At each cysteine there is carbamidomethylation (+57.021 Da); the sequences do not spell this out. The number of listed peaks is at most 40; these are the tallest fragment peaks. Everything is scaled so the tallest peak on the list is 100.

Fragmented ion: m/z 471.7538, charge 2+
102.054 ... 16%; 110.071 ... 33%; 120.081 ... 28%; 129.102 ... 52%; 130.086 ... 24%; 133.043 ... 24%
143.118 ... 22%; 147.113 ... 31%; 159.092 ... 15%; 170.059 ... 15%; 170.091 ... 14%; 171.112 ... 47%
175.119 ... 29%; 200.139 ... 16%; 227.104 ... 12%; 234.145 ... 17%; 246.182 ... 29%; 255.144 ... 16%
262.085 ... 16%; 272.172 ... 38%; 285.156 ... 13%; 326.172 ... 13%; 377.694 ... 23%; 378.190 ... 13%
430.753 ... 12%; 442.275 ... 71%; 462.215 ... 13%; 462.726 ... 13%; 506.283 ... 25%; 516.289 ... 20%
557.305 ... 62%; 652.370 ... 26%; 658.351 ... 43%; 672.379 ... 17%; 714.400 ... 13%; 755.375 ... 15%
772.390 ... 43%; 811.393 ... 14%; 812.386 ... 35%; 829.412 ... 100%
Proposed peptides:
* LGNTDGLPR [confident]
Modified residues: none | Theoretical neutral mass: 941.4930 Da | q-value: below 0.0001 | Neutral mass: 941.493 Da
Fragment annotation: 175.119 is y1 +R; 272.172 is y2 +P; 442.275 is y4 +GL; 557.305 is y5 +D; 658.351 is y6 +T; 772.390 is y7 +N; 829.412 is y8 +G; 171.112 is b2 +LG; 285.156 is b3 +N; 255.144 is y2-NH3; 755.375 is y7-NH3; 377.694 is y7-H2O²⁺; 378.190 is y7-NH3²⁺; 812.386 is y8-NH3; 143.118 is a2

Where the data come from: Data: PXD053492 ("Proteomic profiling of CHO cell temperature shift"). Sample: Cricetulus griseus. Sample conditions: strain: CHO-K1 (monoclonal antibody producing); material: cells; medium: SFM-II; treatment: 37 °C (no shift). Proteins were cut into peptides with trypsin. Fragmentation was carried out by HCD, with Orbitrap Eclipse as the instrument.